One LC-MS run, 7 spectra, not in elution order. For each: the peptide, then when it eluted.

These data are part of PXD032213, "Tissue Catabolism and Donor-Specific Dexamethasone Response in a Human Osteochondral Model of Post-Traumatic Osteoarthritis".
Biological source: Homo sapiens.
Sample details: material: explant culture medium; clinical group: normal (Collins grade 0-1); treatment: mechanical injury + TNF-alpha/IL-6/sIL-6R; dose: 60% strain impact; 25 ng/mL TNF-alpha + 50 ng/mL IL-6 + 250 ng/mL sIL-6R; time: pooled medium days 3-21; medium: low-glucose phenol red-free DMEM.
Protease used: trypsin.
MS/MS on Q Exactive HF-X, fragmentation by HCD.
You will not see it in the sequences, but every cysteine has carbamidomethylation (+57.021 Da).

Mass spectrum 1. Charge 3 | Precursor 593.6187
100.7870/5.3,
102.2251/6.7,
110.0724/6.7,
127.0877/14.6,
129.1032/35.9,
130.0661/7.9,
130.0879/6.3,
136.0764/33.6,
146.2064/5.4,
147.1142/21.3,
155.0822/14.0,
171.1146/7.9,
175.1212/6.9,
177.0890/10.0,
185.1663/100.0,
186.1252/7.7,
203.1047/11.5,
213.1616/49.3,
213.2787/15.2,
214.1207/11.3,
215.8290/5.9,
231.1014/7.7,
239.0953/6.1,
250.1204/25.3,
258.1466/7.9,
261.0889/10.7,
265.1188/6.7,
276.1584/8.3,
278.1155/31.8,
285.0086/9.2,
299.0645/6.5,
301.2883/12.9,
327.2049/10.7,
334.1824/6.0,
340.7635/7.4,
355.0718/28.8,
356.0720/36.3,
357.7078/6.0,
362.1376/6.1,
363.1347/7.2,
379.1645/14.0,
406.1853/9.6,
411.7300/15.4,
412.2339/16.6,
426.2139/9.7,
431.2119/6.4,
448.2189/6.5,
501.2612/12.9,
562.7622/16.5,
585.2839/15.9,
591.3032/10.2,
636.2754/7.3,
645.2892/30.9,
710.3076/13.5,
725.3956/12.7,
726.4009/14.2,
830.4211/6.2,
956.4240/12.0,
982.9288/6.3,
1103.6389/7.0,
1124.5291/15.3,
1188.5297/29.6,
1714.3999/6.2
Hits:
1. IVNYTPDM(ox)THSEVEK - 0.99
Peaks accounted for: 185.1663 a2, 213.1616 b2, 129.1032 y1-H2O, 136.0764 Y immonium, 645.2892 y11(2+), 1188.5297 b10, 147.1142 y1, 1124.5291 y10-CH4SO, 379.1645 int NYT, 327.2049 b3, 591.3032 b5, 276.1584 y2, 258.1466 y2-H2O, 130.0661 y2-NH3(2+), 636.2754 y11-H2O(2+), 110.0724 H immonium, 130.0879 y1-NH3
tR = 16.5 min

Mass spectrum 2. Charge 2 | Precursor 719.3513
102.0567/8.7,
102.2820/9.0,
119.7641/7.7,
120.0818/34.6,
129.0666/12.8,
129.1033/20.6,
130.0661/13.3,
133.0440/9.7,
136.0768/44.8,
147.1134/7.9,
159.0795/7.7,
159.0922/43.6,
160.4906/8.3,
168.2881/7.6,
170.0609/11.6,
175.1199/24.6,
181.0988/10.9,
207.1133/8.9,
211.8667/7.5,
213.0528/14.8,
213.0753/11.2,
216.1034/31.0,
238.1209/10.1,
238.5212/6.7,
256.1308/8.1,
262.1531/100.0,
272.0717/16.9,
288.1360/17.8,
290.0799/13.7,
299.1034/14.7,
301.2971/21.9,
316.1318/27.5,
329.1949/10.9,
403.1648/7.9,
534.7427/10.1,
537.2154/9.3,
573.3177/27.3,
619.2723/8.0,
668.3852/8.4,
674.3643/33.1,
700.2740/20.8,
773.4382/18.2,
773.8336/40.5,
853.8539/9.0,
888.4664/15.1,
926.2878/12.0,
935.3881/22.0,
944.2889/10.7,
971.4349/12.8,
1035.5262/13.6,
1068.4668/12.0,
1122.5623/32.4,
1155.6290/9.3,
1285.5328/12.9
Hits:
1. WESFDVTPAVMR - 0.99
Peaks accounted for: 159.0922 W immonium, 120.0818 F immonium, 674.3643 y6, 1122.5623 y10, 316.1318 b2, 573.3177 y5, 175.1199 y1, 773.4382 y7, 288.1360 a2, 888.4664 y8, 1035.5262 y9, 102.0567 E immonium, 403.1648 b3
tR = 38.5 min

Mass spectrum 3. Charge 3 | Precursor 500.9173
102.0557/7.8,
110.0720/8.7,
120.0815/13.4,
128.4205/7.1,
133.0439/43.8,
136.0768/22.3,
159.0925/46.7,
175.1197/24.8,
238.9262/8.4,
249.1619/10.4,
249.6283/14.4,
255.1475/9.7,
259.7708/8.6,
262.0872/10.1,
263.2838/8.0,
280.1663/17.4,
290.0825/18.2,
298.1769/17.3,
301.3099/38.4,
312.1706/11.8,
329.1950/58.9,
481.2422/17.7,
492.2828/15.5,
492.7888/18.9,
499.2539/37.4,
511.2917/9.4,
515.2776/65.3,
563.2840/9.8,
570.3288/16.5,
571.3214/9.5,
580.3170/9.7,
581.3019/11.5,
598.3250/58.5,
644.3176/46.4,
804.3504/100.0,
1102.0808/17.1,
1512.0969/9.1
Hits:
1. SPLSNVVCEWGPR - 0.99
Peaks accounted for: 804.3504 y6, 515.2776 y4, 329.1950 y3, 598.3250 b6, 159.0925 W immonium, 644.3176 y5, 133.0439 C(cam) immonium, 499.2539 b5, 175.1197 y1, 290.0825 int CE, 481.2422 b5-H2O, 280.1663 b3-H2O, 298.1769 b3, 570.3288 a6, 249.6283 y4-NH3(2+), 312.1706 y3-NH3, 581.3019 b6-NH3, 262.0872 int CE-CO, 580.3170 b6-H2O, 255.1475 y2-NH3, 511.2917 int PLSNV, 102.0557 E immonium
tR = 38.3 min

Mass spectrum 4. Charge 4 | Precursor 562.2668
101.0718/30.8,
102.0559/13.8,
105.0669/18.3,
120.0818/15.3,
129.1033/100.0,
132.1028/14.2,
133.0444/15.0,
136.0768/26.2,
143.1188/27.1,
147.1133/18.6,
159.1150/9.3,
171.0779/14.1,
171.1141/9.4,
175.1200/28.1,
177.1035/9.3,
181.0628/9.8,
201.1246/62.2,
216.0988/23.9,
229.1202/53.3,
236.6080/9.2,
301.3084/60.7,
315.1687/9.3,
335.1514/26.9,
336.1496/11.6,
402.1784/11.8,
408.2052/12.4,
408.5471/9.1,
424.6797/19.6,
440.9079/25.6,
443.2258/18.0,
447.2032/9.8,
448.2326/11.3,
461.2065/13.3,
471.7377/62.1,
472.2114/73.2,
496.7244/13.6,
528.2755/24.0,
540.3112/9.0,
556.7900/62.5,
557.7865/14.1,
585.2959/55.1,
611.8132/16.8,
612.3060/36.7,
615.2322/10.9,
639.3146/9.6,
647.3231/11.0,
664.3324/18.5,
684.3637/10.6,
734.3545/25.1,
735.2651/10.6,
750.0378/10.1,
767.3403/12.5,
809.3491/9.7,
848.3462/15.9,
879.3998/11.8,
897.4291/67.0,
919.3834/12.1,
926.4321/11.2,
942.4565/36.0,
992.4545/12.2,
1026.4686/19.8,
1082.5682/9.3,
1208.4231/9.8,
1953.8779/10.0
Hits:
1. IKCEDSDASQGLGSNVIHCR - 0.99
Peaks accounted for: 472.2114 y3, 556.7900 y10(2+), 471.7377 y8(2+), 585.2959 y4, 612.3060 y11-NH3(2+), 942.4565 y8, 101.0718 Q immonium, 175.1200 y1, 335.1514 y2, 528.2755 y9(2+), 424.6797 b7(2+), 664.3324 y12(2+), 443.2258 y7(2+), 611.8132 y11-H2O(2+), 848.3462 b7, 133.0444 C(cam) immonium, 102.0559 E immonium, 919.3834 b8, 879.3998 b17-NH3(2+), 684.3637 y5, 315.1687 int GLGS, 236.6080 y3(2+)
tR = 18.4 min

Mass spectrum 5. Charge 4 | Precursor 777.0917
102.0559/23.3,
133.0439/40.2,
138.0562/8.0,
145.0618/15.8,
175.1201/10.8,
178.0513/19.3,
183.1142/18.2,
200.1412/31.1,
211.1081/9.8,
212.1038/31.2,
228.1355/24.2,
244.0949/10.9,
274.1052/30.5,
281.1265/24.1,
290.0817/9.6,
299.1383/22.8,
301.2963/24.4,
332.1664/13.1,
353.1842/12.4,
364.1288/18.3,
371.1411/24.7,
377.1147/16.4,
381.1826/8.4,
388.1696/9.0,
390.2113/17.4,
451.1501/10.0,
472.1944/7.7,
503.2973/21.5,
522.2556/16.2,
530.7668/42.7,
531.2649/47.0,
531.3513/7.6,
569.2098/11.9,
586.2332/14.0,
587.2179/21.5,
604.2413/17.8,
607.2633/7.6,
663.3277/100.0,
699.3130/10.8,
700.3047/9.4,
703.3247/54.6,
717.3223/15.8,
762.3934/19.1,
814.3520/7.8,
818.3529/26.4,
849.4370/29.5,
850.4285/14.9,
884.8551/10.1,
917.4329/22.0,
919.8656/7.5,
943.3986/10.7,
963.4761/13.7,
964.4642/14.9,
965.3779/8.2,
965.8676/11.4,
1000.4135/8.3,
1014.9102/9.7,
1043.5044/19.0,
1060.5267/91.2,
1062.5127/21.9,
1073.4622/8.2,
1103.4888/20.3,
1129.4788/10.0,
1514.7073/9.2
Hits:
1. QVCTDINECETGQHNCVPNSVCINTR - 0.99
Peaks accounted for: 663.3277 y5, 1060.5267 y9, 531.2649 y9(2+) 13C, 530.7668 y9(2+), 133.0439 C(cam) immonium, 212.1038 int PN, 200.1412 a2, 849.4370 y7, 371.1411 b3-NH3, 228.1355 b2, 281.1265 int PNS-H2O, 102.0559 E immonium, 299.1383 int PNS, 587.2179 b5-NH3, 503.2973 y4, 762.3934 y6, 1043.5044 y9-NH3, 604.2413 b5, 390.2113 y3, 377.1147 int CTD, 522.2556 y9-NH3(2+), 717.3223 b6, 586.2332 b5-H2O, 963.4761 y8, 332.1664 y5(2+), 244.0949 int NE, 699.3130 b6-H2O, 175.1201 y1, 943.3986 b8-NH3, 884.8551 b15-H2O(2+), 1129.4788 y19-NH3(2+), 211.1081 b2-NH3, 1014.9102 b17-NH3(2+), 290.0817 int EC, 700.3047 b6-NH3, 388.1696 b3, 1073.4622 y18(2+), 965.3779 b16-NH3(2+), 814.3520 b7-NH3, 472.1944 b4-NH3
tR = 24.9 min

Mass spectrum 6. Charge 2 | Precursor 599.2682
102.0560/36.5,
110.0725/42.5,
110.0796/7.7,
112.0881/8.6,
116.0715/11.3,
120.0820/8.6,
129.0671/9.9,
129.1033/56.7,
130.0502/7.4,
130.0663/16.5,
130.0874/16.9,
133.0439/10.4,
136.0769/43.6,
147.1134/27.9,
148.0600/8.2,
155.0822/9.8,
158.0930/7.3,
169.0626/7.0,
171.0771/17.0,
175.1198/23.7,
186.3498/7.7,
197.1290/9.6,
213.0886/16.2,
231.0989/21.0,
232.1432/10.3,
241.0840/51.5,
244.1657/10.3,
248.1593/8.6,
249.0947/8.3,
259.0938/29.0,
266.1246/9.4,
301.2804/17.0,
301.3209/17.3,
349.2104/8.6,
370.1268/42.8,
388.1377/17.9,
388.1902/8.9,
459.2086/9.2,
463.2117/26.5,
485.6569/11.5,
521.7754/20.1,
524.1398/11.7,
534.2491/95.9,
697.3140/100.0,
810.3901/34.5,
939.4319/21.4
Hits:
1. EEELYACQR - 0.99
Peaks accounted for: 697.3140 y5, 534.2491 y4, 241.0840 b2-H2O, 136.0769 Y immonium, 370.1268 b3-H2O, 102.0560 a1, 810.3901 y6, 259.0938 b2, 463.2117 y3, 175.1198 y1, 939.4319 y7, 231.0989 a2, 388.1377 b3, 133.0439 C(cam) immonium, 112.0881 R-NH3 immonium, 158.0930 y1-NH3
tR = 16.6 min

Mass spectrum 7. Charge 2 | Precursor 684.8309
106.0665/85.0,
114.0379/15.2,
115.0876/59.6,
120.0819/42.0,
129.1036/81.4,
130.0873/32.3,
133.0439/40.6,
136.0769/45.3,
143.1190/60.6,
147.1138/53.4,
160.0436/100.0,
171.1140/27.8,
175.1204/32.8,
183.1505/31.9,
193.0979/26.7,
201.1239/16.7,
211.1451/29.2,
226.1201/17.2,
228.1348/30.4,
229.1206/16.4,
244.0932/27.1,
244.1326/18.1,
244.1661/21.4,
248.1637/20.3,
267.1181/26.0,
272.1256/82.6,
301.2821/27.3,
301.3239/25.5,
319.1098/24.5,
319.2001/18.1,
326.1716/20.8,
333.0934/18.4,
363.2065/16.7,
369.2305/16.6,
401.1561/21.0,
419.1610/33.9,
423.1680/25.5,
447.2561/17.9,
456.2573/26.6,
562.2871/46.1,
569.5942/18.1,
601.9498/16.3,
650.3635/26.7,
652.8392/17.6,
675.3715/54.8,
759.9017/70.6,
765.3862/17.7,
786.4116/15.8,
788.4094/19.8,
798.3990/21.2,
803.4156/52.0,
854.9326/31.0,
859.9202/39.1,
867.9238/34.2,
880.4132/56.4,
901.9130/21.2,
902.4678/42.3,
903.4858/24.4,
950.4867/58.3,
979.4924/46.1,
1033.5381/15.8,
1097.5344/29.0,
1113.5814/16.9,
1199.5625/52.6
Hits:
1. DGVM(ox)FQIDQATK - 0.99
Peaks accounted for: 272.1256 b3, 129.1036 y1-H2O, 675.3715 y6, 147.1138 y1, 562.2871 y5, 120.0819 F immonium, 419.1610 b4, 130.0873 y1-NH3, 1097.5344 y9, 401.1561 b4-H2O, 248.1637 y2, 244.1326 a3, 319.2001 y3, 447.2561 y4, 1033.5381 y9-CH4SO, 786.4116 y7-NH3
tR = 29.0 min